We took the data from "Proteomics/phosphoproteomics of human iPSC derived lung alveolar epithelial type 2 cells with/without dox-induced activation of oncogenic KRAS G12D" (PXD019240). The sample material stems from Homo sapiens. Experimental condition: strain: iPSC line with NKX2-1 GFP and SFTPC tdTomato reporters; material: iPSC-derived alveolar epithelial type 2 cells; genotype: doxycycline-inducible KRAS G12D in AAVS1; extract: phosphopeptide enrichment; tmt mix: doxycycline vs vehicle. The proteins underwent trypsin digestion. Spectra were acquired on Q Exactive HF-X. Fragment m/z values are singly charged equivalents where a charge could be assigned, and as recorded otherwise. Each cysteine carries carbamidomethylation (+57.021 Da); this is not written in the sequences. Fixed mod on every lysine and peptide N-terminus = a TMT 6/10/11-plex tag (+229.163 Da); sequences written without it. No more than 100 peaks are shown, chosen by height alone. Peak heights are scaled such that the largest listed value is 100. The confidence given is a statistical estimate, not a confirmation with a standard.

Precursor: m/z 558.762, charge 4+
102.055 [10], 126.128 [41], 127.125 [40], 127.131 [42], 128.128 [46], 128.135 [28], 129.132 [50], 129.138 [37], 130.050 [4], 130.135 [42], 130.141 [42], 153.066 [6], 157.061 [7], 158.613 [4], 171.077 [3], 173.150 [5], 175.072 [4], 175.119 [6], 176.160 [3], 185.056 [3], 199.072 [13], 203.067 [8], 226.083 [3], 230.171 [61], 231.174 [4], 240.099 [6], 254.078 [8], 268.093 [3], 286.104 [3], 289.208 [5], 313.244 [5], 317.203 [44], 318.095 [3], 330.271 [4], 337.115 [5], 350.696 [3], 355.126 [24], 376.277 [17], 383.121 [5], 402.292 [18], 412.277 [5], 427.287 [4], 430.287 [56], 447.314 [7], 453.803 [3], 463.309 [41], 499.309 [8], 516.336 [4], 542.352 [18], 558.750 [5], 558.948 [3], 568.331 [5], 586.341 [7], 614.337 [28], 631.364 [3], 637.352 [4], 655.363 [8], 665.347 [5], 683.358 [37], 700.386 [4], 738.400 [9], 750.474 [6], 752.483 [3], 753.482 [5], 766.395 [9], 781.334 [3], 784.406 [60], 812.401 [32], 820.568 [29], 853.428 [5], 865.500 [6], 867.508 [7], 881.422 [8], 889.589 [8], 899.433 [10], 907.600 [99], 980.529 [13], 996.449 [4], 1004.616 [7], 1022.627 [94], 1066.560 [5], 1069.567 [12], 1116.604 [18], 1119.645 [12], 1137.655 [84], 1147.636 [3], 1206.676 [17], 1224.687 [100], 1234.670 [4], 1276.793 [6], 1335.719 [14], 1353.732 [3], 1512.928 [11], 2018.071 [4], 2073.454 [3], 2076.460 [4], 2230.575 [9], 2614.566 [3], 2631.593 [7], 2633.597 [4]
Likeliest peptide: SLS(ph)DS(ph)ESDDSKSK
Posterior probability: 0.80
Alternatives: SLS(ph)DSES(ph)DDSKSK (prob. 0.15)
Neutral mass: 2231.019 Da
Fragment assignments (top candidate):
- imm(E), 102.06
- reporter ion, 126.13
- reporter ion, 127.13
- reporter ion, 127.13
- reporter ion, 128.13
- reporter ion, 128.14
- reporter ion, 129.13
- reporter ion, 129.14
- reporter ion, 130.14
- reporter ion, 130.14
- internal SD-CO, 175.07
- internal SD-H2O, 185.06
- internal SD, 203.07
- intact tag, 230.17
- intact tag isotope, 231.17
- a1, 289.21
- b1, 317.20
- internal SDD, 318.10
- y1, 376.28
- a2, 402.29
- b2-H2O, 412.28
- b2, 430.29
- y2, 463.31
- b3-H3PO4, 499.31
- b4-H3PO4, 614.34
- b5-H3PO4, 781.33
- y3, 820.57
- y4-H2O, 889.59
- y4, 907.60
- y5-H2O, 1004.62
- y5, 1022.63
- y6-H2O, 1119.65
- y6, 1137.66
- y7-H2O, 1206.68
- y7, 1224.69
- y8-H2O, 1335.72
- y8, 1353.73